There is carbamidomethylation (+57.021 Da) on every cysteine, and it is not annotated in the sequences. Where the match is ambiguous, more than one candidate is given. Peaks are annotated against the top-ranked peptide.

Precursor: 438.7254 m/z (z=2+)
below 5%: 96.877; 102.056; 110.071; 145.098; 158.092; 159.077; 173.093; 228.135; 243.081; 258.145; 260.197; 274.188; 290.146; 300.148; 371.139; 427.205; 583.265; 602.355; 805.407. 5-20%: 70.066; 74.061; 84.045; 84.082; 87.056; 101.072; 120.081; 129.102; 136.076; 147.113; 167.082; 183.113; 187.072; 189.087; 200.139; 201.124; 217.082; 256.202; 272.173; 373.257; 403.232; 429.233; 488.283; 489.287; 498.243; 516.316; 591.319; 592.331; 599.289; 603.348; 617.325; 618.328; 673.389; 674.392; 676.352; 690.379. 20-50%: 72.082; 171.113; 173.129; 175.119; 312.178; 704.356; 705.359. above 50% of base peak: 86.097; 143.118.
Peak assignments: 86.097 Imm-L/I; 158.092 y1-NH3+; 159.077 a2+; 175.119 y1+; 187.072 b2+; 290.146 y2+; 403.232 y3+; 429.233 int. SLLD; 516.316 y4+; 603.348 y5+; 690.379 y6+; 805.407 y7+
ID: AN[+0.9840]SSLLDR
Assignment confidence: very high
Formula: C35H61N11O15
Precursor error: +1.6 ppm
Neutral mass: 875.436 Da

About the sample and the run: Conditions of this sample: organism: Synechococcus; treatment: cyanophage infection. Cleavage enzyme: trypsin. The peptide ions were fragmented by HCD; the mass spectrometer was Q Exactive.